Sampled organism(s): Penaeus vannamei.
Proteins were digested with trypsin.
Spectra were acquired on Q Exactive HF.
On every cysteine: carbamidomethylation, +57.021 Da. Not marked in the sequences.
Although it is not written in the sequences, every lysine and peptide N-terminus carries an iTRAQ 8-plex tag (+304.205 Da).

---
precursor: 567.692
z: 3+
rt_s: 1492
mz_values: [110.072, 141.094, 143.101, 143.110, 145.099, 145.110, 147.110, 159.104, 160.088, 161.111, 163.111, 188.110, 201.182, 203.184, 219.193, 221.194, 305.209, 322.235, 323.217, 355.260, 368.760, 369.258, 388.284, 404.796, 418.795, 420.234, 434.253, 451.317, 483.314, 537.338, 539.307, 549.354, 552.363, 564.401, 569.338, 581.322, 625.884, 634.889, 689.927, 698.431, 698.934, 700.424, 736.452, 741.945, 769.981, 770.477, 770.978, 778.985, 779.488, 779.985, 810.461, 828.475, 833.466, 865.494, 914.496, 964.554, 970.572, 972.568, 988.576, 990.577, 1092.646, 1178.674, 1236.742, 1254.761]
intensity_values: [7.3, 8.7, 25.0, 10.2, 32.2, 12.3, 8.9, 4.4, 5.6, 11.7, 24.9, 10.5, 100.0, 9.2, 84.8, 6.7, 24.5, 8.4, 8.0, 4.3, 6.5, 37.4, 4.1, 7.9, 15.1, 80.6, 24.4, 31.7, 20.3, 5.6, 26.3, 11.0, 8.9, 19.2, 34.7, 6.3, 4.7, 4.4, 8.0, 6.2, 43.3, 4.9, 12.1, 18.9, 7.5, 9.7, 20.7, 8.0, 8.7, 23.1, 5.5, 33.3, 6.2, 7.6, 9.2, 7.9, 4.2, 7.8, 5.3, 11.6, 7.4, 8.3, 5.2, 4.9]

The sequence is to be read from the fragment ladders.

Charge 3+ and m/z 567.692 put the neutral mass of the precursor at 1700.054 Da.

Starting from water plus a proton (19.018), the y series reads from the C-terminus:
y1 451.317: +432.299 = K(+304.21)
y2 564.401: +113.084 = L/I
y4 736.452: +172.051 = a gap (could be D + G, in either order)
y5 865.494: +129.042 = E
y6 964.554: +99.060 = V
From the last y ion up to MH+: 736.51 = K(+304.21) with the terminal +304.21

Result: KVE{172.051}LK, incomplete where a mass is shown. L stands for leucine or isoleucine, which have the same mass.

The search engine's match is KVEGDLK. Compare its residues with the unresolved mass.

GD accounts for the 172.051 gap (calc. 172.048).
The peptide's calculated mass is 1700.060 Da.

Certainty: very likely
Fragment assignments:
b1^2 369.258
b5^2 569.338
y1 451.317
b3^2 483.314
y2 564.401
b2^2 418.795
y4 736.452
y6 964.554
y5 865.494
b6^2 625.884